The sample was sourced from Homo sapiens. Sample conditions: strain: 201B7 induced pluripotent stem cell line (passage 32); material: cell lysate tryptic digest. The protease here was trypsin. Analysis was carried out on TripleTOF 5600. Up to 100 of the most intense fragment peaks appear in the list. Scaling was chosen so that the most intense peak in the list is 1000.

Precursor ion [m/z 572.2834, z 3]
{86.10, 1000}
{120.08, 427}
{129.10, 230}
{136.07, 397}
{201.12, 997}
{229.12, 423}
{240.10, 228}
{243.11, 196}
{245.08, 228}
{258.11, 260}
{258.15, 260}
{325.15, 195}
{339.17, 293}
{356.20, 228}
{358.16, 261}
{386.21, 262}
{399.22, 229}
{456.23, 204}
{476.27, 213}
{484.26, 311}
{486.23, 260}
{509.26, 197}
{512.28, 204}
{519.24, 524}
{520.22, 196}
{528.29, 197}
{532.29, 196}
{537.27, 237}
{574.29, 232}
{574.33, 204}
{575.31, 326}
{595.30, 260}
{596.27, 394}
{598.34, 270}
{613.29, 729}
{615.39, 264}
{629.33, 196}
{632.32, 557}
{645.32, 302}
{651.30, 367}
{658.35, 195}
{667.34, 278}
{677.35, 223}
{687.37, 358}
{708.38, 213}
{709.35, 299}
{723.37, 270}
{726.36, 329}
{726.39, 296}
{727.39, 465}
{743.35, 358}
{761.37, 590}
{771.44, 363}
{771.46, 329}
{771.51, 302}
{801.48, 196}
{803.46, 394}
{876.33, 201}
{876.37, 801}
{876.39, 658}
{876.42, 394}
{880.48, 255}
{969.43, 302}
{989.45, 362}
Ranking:
- QQVQELLDELDEQK - secure
Modified residues: none; Chemical formula: C72H119N19O29; Mass error: -8.0 ppm; Matched intensity: 36%; Bond coverage: 7 of 13; Protein: Epidermal growth factor receptor substrate 15 (EPS15, P42566); Precursor neutral mass: 1713.828 Da; Residues whose order the peaks leave open: Q1-Q4, D11-K14
Labelled peaks: y4 (519.24), y5 (632.32), y6 (761.37), y7 (876.39), b4 (484.26), b5 (613.29), b6 (726.39), y2-NH3 (258.15), y3-H2O (386.21), y6-H2O (743.35), y8-H2O 2+ (486.23), b2-NH3 (240.10), b3-NH3 (339.17), b5-H2O (595.30), b5-NH3 (596.27), b6-H2O (708.38), b6-NH3 (709.35), internal LDE (358.16), imm(L/I) (86.10)